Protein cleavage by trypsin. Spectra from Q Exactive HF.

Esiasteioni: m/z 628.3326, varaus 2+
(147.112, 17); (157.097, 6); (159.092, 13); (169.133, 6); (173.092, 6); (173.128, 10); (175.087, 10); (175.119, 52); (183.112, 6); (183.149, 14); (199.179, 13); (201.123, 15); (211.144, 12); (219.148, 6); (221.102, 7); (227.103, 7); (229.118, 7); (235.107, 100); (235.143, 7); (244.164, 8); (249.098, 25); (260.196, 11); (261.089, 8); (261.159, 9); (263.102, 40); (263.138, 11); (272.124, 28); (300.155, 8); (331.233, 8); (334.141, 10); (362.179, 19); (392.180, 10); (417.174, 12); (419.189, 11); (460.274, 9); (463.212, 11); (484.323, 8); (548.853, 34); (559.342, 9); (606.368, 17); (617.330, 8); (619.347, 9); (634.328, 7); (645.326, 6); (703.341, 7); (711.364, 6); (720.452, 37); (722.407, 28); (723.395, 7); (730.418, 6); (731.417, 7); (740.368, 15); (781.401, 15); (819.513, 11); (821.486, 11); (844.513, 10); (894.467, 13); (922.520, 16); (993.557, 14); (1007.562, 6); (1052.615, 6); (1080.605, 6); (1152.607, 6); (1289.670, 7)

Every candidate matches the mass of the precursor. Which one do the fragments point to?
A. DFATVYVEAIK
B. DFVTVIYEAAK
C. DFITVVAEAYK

A fits best. Count of matched b and y ions: 10 for A, 4 for B and 3 for C.

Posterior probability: 99%
Peak assignments:
m/z 235.11: a(2)
m/z 263.10: b(2)
m/z 722.41: y(6)
m/z 147.11: y(1)
m/z 922.52: y(8)
m/z 993.56: y(9)
m/z 417.17: b(4)-H2O
m/z 260.20: y(2)
m/z 334.14: b(3)
m/z 392.18: int YVE
m/z 460.27: y(4)
m/z 559.34: y(5)
m/z 300.16: int VEA
m/z 331.23: y(3)